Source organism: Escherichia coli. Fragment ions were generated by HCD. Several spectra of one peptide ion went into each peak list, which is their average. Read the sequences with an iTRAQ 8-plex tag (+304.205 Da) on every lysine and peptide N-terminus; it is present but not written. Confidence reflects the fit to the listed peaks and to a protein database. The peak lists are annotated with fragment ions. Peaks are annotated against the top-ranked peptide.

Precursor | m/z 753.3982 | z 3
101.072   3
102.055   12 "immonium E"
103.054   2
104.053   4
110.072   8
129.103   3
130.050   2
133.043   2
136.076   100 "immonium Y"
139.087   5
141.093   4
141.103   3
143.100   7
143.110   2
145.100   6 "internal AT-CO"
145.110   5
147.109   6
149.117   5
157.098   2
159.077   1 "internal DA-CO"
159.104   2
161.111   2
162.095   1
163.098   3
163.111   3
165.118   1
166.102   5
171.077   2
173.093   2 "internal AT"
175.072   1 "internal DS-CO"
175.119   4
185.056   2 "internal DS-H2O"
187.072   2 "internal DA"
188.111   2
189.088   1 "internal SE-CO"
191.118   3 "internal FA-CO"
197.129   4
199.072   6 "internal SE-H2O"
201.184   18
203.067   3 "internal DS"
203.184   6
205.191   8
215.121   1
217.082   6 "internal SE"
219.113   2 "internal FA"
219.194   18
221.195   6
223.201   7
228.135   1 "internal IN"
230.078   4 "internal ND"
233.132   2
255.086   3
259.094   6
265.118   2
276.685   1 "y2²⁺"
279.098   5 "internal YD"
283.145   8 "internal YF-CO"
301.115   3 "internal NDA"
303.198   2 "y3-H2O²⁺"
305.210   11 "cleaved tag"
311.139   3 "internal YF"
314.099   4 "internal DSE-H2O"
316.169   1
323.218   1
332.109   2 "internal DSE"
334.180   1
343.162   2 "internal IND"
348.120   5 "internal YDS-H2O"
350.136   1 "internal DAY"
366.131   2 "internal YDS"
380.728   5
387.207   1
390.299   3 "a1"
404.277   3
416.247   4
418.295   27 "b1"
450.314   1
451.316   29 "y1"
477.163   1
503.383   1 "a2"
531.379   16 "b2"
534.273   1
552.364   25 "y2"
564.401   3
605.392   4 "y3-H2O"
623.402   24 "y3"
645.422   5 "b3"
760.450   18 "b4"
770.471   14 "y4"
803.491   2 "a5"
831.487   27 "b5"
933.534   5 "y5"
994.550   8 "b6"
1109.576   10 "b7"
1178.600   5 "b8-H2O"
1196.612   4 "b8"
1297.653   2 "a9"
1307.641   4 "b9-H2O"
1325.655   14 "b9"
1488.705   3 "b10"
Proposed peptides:
- LINDAYDSEYFATK, 99%
Mods: only the fixed ones; Elemental formula: C89[13C]14H156N22[15N]2O32; Calculated mass: 2257.1728 Da; Cleavages seen: 13 of 13; Stretches of unproven order: none